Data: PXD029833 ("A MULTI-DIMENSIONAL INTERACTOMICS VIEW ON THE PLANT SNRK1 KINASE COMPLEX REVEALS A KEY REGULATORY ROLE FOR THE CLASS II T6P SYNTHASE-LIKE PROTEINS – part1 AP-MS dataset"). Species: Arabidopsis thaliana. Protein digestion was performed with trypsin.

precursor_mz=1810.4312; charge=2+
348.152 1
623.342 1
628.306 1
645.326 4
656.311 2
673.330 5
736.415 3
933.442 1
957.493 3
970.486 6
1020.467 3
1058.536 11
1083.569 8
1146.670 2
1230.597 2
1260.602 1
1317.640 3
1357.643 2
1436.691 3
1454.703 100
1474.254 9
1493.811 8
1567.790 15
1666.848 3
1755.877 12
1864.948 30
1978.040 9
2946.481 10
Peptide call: MQIGSGVPYSPLSPLDIPTVIPPSDTPQSEVLER
How sure: 90%
Monoisotopic mass: 3618.8491 Da; Cleavages seen: 14 of 33; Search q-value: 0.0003; Protein match: SUPPRESSOR-OF-WHITE-APRICOT/SURP RNA-binding domain containing protein 1 (SWAP1, O49570); Precursor neutral mass: 3618.848 Da; Stretches of unproven order: M1-V7, P8-Y9, P11-L12, P14-D16, P18-T19, S24-D25, P27-R34
Interpreted peaks: PYS internal (348.152) | b7-NH3 (656.311) | b7 (673.330) | b9 (933.442) | y8 (957.493) | b10 (1020.467) | y9 (1058.536) | b12 (1230.597) | y11 (1260.602) | b13 (1317.640) | y12 (1357.643) | y13-H2O (1436.691) | y13 (1454.703) | y27²⁺ (1474.254) | y14 (1567.790) | y15 (1666.848) | b17 (1755.877) | y17 (1864.948) | y18 (1978.040)